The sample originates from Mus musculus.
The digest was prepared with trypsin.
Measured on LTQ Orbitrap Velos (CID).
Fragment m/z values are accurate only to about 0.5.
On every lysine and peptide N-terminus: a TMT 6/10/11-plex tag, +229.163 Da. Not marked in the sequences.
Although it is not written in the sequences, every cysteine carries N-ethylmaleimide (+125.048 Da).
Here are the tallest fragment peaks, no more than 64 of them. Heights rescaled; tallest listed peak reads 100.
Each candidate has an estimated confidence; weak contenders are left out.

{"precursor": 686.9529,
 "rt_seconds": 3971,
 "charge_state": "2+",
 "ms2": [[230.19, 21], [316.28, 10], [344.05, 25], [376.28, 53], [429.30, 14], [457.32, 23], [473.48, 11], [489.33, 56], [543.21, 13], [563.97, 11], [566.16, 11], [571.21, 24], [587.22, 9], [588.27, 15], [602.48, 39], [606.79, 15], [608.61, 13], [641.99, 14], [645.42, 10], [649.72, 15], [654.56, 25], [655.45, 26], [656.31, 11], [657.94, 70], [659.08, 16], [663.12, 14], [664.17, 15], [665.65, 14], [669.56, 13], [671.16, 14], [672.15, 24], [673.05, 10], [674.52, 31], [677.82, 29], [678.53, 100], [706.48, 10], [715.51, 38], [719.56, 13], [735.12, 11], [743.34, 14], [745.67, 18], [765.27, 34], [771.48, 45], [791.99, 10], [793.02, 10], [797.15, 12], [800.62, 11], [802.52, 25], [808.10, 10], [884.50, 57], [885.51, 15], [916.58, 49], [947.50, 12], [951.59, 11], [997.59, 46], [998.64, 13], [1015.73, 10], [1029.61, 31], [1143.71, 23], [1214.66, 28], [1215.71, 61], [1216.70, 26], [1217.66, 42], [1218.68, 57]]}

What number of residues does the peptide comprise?
Peptide length = 8 residues.

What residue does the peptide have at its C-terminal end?
Lysine, K.

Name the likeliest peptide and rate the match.
* NLNSLLLK (99%)

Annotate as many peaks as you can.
{"376.28": "y1+", "489.33": "y2+", "602.48": "y3+", "715.51": "y4+", "802.52": "y5+", "916.58": "y6+", "1029.61": "y7+", "344.05": "b1+", "457.32": "b2+", "571.21": "b3+", "771.48": "b5+", "884.50": "b6+", "997.59": "b7+", "316.28": "a1+", "429.30": "a2+", "677.82": "prec-H2O++", "885.51": "b6+ iso1", "998.64": "b7+ iso1"}

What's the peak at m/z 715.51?
You are looking at y4+ at m/z 715.51, which corresponds to the last 4 residues (LLLK), charge 1+.